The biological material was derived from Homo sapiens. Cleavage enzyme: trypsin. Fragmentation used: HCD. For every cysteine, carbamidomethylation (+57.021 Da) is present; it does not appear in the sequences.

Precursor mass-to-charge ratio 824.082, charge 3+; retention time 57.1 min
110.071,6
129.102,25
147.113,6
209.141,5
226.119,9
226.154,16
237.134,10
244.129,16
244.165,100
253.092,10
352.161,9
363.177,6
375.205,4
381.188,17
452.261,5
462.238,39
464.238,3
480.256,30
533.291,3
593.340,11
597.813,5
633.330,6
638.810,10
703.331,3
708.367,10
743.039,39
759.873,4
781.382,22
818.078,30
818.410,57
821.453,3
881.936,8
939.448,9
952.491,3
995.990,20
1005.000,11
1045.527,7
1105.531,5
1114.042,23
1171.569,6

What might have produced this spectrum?
KDHVLDLMLEAMNNLRDSMPK (prob. 98%)

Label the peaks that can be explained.
110.07: imm. H
129.10: y1-H2O
147.11: y1
209.14: internal-HV-CO
226.12: b2-H2O
226.15: y2-H2O
237.13: internal-HV
244.13: b2
244.17: y2
253.09: internal-DH
352.16: internal-DHV
363.18: b3-H2O
375.21: y3
381.19: b3
452.26: a4
462.24: y4
480.26: b4
533.29: b9++
593.34: b5
597.81: b10++
633.33: b11++
638.81: y11++
703.33: y12++
708.37: b6
743.04: y19+++
759.87: y13++
781.38: y20+++
818.08: parent-H2O+++
818.41: parent-NH3+++
821.45: b7
881.94: y15++
939.45: y16++
952.49: b8
995.99: y17++
1005.00: b17++
1045.53: y18++
1105.53: b19-NH3++
1114.04: b19++
1171.57: y20++